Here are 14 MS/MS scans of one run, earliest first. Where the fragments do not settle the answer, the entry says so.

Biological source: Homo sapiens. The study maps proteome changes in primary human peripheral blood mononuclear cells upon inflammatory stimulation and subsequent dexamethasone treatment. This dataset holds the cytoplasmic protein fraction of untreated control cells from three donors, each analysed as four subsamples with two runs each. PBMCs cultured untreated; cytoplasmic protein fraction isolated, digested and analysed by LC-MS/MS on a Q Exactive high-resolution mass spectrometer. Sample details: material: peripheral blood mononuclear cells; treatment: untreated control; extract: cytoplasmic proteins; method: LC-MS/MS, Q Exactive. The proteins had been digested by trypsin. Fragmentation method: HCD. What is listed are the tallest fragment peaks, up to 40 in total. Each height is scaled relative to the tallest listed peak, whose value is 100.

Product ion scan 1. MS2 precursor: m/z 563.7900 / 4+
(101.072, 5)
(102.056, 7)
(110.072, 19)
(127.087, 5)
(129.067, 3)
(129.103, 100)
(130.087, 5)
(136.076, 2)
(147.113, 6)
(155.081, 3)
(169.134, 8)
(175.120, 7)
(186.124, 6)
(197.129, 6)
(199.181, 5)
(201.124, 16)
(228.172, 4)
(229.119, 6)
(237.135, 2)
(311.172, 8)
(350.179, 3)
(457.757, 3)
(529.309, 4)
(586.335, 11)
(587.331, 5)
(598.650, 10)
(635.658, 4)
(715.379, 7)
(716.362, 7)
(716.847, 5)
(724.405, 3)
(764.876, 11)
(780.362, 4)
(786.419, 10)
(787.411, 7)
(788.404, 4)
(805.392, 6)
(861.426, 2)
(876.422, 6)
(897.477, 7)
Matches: {"VEGKPVNPPESNKAGDYSHVK": 0.90}
Peaks accounted for: {"Imm-E": 102.06, "Imm-H": 110.07, "y1-H2O": 129.10, "y1-NH3": 130.09, "Imm-Y": 136.08, "y1": 147.11, "a2": 201.12, "y2-H2O": 228.17, "b2": 229.12, "int. PVN": 311.17, "b14-H2O(2+)": 715.38, "b7": 724.41, "y14(2+)": 764.88, "y7": 805.39, "y8": 876.42}

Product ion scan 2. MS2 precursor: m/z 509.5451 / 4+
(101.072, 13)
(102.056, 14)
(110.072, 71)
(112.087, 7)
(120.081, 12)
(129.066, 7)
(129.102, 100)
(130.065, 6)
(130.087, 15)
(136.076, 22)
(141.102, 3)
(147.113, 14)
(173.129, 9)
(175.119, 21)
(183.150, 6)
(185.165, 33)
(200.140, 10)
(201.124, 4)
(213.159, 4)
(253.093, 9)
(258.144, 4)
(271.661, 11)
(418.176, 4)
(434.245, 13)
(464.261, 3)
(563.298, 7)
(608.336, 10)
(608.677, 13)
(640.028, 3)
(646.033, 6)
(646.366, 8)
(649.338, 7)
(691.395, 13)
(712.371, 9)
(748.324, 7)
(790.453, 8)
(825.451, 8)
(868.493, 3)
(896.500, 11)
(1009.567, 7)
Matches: {"VIQRLQGEIAHVKKQC[Carbamidomethyl]K": 0.90}
Peaks accounted for: {"Imm-Q": 101.07, "Imm-E": 102.06, "Imm-H": 110.07, "Imm-R-NH3": 112.09, "y1-H2O": 129.10, "y1-NH3": 130.09, "y1": 147.11, "a2": 185.17, "b2": 213.16, "y3-NH3": 418.18, "y7(2+)": 464.26, "y4": 563.30, "y15(3+)": 608.34, "y16(3+)": 646.03, "y16(3+)+i": 646.37, "y5": 691.40, "y6": 790.45}

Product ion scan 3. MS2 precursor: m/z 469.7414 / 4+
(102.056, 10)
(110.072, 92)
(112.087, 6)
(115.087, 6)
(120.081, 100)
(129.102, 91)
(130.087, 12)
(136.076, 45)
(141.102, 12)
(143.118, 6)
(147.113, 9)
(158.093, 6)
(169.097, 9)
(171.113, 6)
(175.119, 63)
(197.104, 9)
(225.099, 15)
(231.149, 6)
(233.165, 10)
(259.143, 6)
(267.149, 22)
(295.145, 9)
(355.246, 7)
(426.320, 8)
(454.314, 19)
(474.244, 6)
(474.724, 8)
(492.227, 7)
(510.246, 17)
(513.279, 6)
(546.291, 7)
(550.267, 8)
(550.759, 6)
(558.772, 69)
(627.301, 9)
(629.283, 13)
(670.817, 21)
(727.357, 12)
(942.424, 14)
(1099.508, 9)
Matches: {"KFFLSHPAYRHMADR": 0.99}
Peaks accounted for: {"Imm-H": 110.07, "Imm-R-NH3": 112.09, "Imm-F": 120.08, "Imm-Y": 136.08, "int. PA-CO": 141.10, "y1-NH3": 158.09, "int. PA": 169.10, "y1": 175.12, "int. SH-CO": 197.10, "int. SH": 225.10, "b2-NH3": 259.14, "int. FF-CO": 267.15, "int. FF": 295.15, "y7(2+)": 474.72, "y4": 492.23, "y8(2+)": 510.25, "b9(2+)": 546.29, "y9(2+)": 558.77, "y10(2+)": 627.30, "y5": 629.28, "y11(2+)": 670.82, "y12(2+)": 727.36, "y9-NH3": 1099.51}

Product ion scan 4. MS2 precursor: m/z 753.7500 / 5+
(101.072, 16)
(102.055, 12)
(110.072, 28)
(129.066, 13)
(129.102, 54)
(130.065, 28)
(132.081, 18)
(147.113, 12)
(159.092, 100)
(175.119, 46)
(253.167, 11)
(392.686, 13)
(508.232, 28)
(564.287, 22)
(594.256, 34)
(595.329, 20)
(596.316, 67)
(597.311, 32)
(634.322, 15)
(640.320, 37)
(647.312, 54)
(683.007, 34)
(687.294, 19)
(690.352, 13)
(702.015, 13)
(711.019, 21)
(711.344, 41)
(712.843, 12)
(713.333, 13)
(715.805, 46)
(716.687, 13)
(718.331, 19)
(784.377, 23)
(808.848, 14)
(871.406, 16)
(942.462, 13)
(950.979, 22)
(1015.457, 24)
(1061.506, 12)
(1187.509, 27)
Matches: {"LRGPGDDRRHEVGSSAVEQTWGWGDGSSHGSQAER picked at isotope +1": 0.55, "LRGPGDDRRHEVGSSAVEQ[Deamidated]TWGWGDGSSHGSQAER": 0.30}
Peaks accounted for, taking the likeliest candidate: {"Imm-Q": 101.07, "Imm-E": 102.06, "Imm-H": 110.07, "Imm-W": 159.09, "y1": 175.12, "b2-NH3": 253.17, "y7(2+)": 392.69, "y10(2+)": 508.23, "b16(3+)": 564.29, "y12(2+)": 594.26, "b6": 596.32, "b17(3+)": 597.31, "b18(3+)": 640.32, "y6": 647.31, "b19(3+)": 683.01, "y13(2+)": 687.29, "b7": 711.34, "y14(2+)": 715.81, "b20(3+)": 716.69, "y7": 784.38, "y15(2+)": 808.85, "y8": 871.41, "b18-H2O(2+)": 950.98, "y10": 1015.46, "y12": 1187.51}

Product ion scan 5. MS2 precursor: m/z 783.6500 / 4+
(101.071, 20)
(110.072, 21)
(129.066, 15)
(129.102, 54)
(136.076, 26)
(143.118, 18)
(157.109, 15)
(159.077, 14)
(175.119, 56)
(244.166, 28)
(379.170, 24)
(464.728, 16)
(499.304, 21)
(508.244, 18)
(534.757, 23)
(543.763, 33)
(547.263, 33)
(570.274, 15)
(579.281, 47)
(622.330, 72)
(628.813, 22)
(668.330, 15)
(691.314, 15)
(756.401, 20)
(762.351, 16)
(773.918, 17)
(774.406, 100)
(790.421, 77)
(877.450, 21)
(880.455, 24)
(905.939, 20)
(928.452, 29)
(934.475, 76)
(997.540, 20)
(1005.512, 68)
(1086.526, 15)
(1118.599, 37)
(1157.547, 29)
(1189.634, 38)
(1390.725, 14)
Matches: {"RKVDEGAGDSAAVASGGAQTLALAGSPAPSGHPK picked at isotope +1": 0.55, "RKVDEGAGDSAAVASGGAQ[Deamidated]TLALAGSPAPSGHPK": 0.35}
Peaks accounted for, taking the likeliest candidate: {"Imm-Q": 101.07, "Imm-H": 110.07, "int. GA": 129.07, "y1-H2O": 129.10, "int. SA": 159.08, "y2": 244.17, "int. PSGH": 379.17, "b9(2+)": 464.73, "b4": 499.30, "b10(2+)": 508.24, "b11-H2O(2+)": 534.76, "b11(2+)": 543.76, "int. PAPSGH": 547.26, "b12-H2O(2+)": 570.27, "b12(2+)": 579.28, "y6": 622.33, "b13(2+)": 628.81, "b7": 756.40, "y8": 790.42, "y9": 877.45, "b20-H2O(2+)": 905.94, "b9": 928.45, "y10": 934.48, "y11": 1005.51, "b11": 1086.53, "y12": 1118.60, "b12": 1157.55, "y13": 1189.63}

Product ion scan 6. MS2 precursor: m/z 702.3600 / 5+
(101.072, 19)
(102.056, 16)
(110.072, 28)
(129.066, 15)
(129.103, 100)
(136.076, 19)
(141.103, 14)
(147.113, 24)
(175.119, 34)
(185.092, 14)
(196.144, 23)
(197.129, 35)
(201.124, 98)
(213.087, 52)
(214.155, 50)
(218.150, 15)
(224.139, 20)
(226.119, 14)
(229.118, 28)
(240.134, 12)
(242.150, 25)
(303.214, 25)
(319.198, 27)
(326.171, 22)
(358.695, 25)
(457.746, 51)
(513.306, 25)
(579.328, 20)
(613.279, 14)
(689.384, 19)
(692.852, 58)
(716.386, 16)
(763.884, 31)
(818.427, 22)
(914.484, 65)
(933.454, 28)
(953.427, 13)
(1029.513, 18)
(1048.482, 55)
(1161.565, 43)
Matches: {"DINKLEEQNPDIVSEKKPATEVDPTHFEKR picked at isotope +1": 0.40, "DINKLEEQN[Deamidated]PDIVSEKKPATEVDPTHFEKR": 0.20, "DIN[Deamidated]KLEEQNPDIVSEKKPATEVDPTHFEKR": 0.20, "DINKLEEQ[Deamidated]NPDIVSEKKPATEVDPTHFEKR": 0.10}
Peaks accounted for, taking the likeliest candidate: {"Imm-Q": 101.07, "Imm-E": 102.06, "Imm-H": 110.07, "y1": 175.12, "a2": 201.12, "b2": 229.12, "y2": 303.21, "int. PDI": 326.17, "y5(2+)": 358.70, "y7(2+)": 457.75, "y4": 579.33, "int. PATEVD": 613.28, "y5": 716.39, "y13(2+)": 763.88, "y7": 914.48, "y8": 1029.51}

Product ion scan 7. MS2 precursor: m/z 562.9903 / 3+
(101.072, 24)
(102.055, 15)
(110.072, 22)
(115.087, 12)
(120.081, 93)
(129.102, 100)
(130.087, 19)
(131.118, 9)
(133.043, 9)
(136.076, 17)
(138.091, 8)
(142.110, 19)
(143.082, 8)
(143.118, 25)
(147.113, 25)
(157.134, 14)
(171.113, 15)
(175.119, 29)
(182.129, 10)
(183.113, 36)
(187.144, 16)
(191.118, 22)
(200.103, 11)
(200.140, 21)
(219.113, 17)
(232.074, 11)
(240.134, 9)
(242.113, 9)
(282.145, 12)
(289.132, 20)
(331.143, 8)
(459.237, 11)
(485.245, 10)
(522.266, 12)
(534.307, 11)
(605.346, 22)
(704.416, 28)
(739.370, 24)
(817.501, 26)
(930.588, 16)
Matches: {"QVAASTAQLLVAC[Carbamidomethyl]KVK": 0.90}
Peaks accounted for: {"a1": 101.07, "y1-H2O": 129.10, "y1-NH3": 130.09, "Imm-C(cam)": 133.04, "y1": 147.11, "a2": 200.14, "b3-NH3": 282.15, "int. VAC[Carbamidomethyl]": 331.14, "int. VAC[Carbamidomethyl]K": 459.24, "y4": 534.31, "y5": 605.35, "y6": 704.42, "b8-H2O": 739.37, "y7": 817.50, "y8": 930.59}

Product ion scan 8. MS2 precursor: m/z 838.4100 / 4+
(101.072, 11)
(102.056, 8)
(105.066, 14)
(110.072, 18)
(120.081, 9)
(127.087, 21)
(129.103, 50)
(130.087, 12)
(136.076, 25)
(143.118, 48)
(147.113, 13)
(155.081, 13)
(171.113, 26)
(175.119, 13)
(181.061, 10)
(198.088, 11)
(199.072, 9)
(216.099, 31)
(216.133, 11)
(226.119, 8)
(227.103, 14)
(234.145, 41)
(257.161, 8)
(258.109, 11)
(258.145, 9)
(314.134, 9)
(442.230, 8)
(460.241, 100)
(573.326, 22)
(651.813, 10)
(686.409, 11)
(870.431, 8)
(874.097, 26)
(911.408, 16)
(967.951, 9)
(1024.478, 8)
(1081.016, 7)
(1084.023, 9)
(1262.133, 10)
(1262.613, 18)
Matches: {"GLSQEGTGPPTSAGEGHSRTEDAAQELLLPESK picked at isotope +1": 0.90}
Peaks accounted for: {"Imm-Q": 101.07, "Imm-E": 102.06, "Imm-H": 110.07, "int. GP-CO": 127.09, "y1-H2O": 129.10, "y1-NH3": 130.09, "a2": 143.12, "y1": 147.11, "int. GP": 155.08, "b2": 171.11, "int. SQ-H2O": 198.09, "int. SQ": 216.10, "y2-H2O": 216.13, "int. PE": 227.10, "y2": 234.15, "int. QE": 258.11, "b3": 258.15, "int. PES": 314.13, "y4-H2O": 442.23, "y4": 460.24, "y5": 573.33, "y6": 686.41, "y25(3+)": 874.10}

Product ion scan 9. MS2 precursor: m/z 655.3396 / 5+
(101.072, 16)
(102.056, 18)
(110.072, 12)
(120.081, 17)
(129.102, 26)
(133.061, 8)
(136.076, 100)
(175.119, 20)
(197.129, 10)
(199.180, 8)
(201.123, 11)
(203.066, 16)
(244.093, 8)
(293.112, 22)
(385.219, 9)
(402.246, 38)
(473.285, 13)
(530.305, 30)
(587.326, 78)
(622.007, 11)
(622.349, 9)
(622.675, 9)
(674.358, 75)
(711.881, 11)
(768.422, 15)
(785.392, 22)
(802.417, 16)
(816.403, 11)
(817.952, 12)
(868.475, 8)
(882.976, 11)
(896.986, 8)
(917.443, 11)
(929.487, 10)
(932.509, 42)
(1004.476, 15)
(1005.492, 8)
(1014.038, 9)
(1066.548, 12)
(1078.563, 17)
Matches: {"KC[Carbamidomethyl]LREEIHKDLLVTGAYEISDQSGGAGGLR": 0.99}
Peaks accounted for: {"Imm-Q": 101.07, "Imm-E": 102.06, "Imm-H": 110.07, "Imm-Y": 136.08, "y1": 175.12, "int. VT": 201.12, "int. SD": 203.07, "int. DQ": 244.09, "int. YE": 293.11, "y4-NH3": 385.22, "y4": 402.25, "y5": 473.29, "y6": 530.31, "y7": 587.33, "b16(3+)": 622.01, "y8": 674.36, "b11(2+)": 711.88, "b12(2+)": 768.42, "y9-NH3": 785.39, "y9": 802.42, "b6": 816.40, "b13(2+)": 817.95, "b14(2+)": 868.48, "b15(2+)": 896.99, "y10": 917.44, "b7": 929.49, "b16(2+)": 932.51, "y11": 1004.48, "b17(2+)": 1014.04, "b8": 1066.55, "b18(2+)": 1078.56}

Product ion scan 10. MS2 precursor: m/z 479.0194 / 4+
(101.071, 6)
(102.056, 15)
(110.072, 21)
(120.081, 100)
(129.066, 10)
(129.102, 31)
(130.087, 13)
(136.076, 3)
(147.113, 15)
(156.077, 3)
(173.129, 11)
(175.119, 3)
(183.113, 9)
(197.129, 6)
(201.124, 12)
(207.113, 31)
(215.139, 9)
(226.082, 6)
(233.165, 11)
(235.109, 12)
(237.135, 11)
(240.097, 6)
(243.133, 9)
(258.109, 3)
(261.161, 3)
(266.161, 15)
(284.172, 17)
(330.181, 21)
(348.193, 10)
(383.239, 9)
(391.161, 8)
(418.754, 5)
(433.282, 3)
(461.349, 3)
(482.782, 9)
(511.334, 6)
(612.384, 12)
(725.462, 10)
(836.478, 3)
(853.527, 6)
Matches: {"ISFLENNLEQLTKVHK": 0.99}
Peaks accounted for: {"Imm-Q": 101.07, "Imm-E": 102.06, "Imm-H": 110.07, "Imm-F": 120.08, "y1-H2O": 129.10, "y1-NH3": 130.09, "y1": 147.11, "a2": 173.13, "b2-H2O": 183.11, "int. LT-H2O": 197.13, "b2": 201.12, "int. SF-CO": 207.11, "int. LT": 215.14, "int. FL-CO": 233.17, "int. SF": 235.11, "int. VH": 237.14, "int. EQ-H2O": 240.10, "int. LE": 243.13, "int. EQ": 258.11, "int. FL": 261.16, "y2-H2O": 266.16, "y2": 284.17, "b3-H2O": 330.18, "b3": 348.19, "y3": 383.24, "y7-NH3(2+)": 418.75, "y8-H2O(2+)": 482.78, "y4": 511.33, "y5": 612.38, "y6": 725.46, "y7": 853.53}

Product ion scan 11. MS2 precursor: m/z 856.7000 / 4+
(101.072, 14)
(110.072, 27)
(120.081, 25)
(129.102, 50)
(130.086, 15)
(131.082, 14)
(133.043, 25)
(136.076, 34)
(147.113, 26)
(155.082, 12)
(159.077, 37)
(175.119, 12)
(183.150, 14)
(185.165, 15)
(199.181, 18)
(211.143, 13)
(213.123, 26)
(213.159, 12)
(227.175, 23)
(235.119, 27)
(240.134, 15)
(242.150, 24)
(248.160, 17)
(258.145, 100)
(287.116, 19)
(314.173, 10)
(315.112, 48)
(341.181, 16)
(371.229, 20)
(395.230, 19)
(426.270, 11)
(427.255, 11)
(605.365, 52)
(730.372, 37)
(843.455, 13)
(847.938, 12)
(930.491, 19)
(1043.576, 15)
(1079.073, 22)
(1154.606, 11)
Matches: {"SAVLQPGC[Carbamidomethyl]PSVGIPHSGYVNAQLEKEVPIFTK picked at isotope +1": 0.90}
Peaks accounted for: {"Imm-Q": 101.07, "Imm-H": 110.07, "Imm-F": 120.08, "y1-H2O": 129.10, "y1-NH3": 130.09, "a2": 131.08, "Imm-C(cam)": 133.04, "Imm-Y": 136.08, "y1": 147.11, "int. PG": 155.08, "b2": 159.08, "int. IP-CO": 183.15, "int. VL-CO": 185.17, "int. IP": 211.14, "int. VL": 213.16, "int. PH": 235.12, "b3-H2O": 240.13, "int. LQ": 242.15, "y2": 248.16, "b3": 258.15, "int. PGC[Carbamidomethyl]": 315.11, "int. PSVG": 341.18, "b4": 371.23, "y3": 395.23, "y5": 605.37, "y19(2+)": 1079.07}

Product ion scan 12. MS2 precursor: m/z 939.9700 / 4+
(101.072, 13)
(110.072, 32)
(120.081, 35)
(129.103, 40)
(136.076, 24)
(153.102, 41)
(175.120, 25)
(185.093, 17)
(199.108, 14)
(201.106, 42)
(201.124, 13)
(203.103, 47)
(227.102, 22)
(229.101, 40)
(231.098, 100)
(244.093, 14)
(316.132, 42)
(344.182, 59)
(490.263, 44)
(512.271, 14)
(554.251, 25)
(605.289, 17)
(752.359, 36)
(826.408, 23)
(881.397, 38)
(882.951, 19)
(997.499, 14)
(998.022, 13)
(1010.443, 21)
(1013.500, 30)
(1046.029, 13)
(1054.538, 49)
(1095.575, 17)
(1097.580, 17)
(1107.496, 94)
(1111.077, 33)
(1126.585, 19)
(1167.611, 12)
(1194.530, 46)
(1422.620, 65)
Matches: {"TELISVSEVHPSRLQTTDNLLPMSPEEFDEVSR picked at isotope +1": 0.90}
Peaks accounted for: {"Imm-Q": 101.07, "Imm-H": 110.07, "Imm-F": 120.08, "y1": 175.12, "int. PS": 185.09, "int. PE-CO": 199.11, "int. PM-CO": 201.11, "int. IS": 201.12, "a2": 203.10, "int. PE": 227.10, "int. PM": 229.10, "b2": 231.10, "int. PMS": 316.13, "b3": 344.18, "y4": 490.26, "y9(2+)": 554.25, "y5": 605.29, "y6": 752.36, "y21(3+)": 826.41, "y7": 881.40, "y8": 1010.44, "b19-NH3(2+)": 1046.03, "b19(2+)": 1054.54, "b10": 1095.58, "y9": 1107.50, "b20(2+)": 1111.08, "b21(2+)": 1167.61, "y10": 1194.53, "y12": 1422.62}

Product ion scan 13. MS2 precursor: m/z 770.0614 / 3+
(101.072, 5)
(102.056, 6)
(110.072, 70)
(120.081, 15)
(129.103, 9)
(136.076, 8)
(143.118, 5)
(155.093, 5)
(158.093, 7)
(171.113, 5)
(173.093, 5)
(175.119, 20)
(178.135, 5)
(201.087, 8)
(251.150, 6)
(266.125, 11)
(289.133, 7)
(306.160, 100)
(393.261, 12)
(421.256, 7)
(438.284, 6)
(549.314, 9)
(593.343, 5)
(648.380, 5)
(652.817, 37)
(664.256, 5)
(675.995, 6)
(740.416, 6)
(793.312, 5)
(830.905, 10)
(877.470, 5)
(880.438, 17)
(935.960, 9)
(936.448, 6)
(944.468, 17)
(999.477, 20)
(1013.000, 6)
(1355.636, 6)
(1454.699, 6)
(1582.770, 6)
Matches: {"LGLHQVLQDLREIENEDMR": 0.99}
Peaks accounted for: {"Imm-Q": 101.07, "Imm-E": 102.06, "Imm-H": 110.07, "a2": 143.12, "y1-NH3": 158.09, "b2": 171.11, "y1": 175.12, "int. LH": 251.15, "int. HQ": 266.13, "y2-NH3": 289.13, "y2": 306.16, "a4": 393.26, "b4": 421.26, "b5": 549.31, "b6": 648.38, "y10(2+)": 652.82, "y6": 793.31, "y13(2+)": 830.91, "y14(2+)": 880.44, "y15-NH3(2+)": 935.96, "y15(2+)": 944.47, "y16(2+)": 1013.00}

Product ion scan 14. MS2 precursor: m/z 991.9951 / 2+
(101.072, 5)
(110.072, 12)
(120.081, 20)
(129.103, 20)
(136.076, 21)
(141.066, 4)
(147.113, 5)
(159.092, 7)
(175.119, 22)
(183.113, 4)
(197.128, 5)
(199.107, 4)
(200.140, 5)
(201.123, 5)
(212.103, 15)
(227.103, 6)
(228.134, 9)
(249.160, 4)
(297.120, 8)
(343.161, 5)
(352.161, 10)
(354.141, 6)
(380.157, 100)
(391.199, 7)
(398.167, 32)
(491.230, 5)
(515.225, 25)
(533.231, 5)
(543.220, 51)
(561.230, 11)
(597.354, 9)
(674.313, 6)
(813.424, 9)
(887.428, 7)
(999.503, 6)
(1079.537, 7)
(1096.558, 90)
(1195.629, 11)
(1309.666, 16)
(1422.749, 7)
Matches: {"[Gln->pyro-Glu]-QGAGTYLNVPWSEFFKR": 0.99}
Peaks accounted for: {"Imm-Q": 101.07, "Imm-F": 120.08, "Imm-Y": 136.08, "a2": 141.07, "Imm-W": 159.09, "y1": 175.12, "int. VP": 197.13, "int. LN-CO": 200.14, "a3": 212.10, "int. LN": 228.13, "b4": 297.12, "b5-H2O": 380.16, "int. YLN": 391.20, "b5": 398.17, "a6": 533.23, "b6-H2O": 543.22, "b6": 561.23, "y4": 597.35, "b7": 674.31, "y6": 813.42, "b9": 887.43, "y7": 999.50, "y8-NH3": 1079.54, "y8": 1096.56, "y9": 1195.63, "y10": 1309.67, "y11": 1422.75}